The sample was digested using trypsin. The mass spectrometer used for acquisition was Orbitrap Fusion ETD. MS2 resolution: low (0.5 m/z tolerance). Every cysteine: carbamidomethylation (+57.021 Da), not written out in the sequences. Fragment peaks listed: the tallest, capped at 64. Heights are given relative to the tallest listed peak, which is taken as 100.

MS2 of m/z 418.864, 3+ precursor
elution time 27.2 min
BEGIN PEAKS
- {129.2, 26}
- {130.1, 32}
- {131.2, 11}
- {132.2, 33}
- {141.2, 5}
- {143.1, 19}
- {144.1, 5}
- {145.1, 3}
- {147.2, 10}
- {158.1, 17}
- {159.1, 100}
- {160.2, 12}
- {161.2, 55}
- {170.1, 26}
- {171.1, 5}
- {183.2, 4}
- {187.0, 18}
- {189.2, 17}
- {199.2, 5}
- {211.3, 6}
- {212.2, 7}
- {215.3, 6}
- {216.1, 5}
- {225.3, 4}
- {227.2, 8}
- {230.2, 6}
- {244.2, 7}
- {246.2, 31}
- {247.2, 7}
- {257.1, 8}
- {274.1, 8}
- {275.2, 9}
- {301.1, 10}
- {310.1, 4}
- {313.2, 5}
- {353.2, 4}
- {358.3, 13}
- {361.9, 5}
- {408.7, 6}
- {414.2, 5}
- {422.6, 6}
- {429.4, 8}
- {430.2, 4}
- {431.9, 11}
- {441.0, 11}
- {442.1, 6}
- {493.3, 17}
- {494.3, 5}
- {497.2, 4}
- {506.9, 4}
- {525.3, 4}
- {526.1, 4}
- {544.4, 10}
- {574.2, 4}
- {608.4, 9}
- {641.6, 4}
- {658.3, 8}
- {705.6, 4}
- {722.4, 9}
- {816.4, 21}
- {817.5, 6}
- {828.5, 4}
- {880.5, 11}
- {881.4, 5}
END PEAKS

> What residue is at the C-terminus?
Lysine, i.e. K.

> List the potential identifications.
TSWGTNDAM[Oxidation]KK
Estimated confidence: firm, 99%

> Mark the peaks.
147.2 is y1 +K; 275.2 is y2 +K; 493.3 is y4 +AM[Oxidation]; 608.4 is y5 +D; 722.4 is y6 +N; 361.9 is y6 2+; 880.5 is y8 +GT; 441.0 is y8 2+; 189.2 is b2 +TS; 130.1 is y1-NH3; 431.9 is y8-H2O 2+; 414.2 is b4-H2O; 161.2 is a2; 159.1 is imm(W); 494.3 is y4 isotope; 881.4 is y8 isotope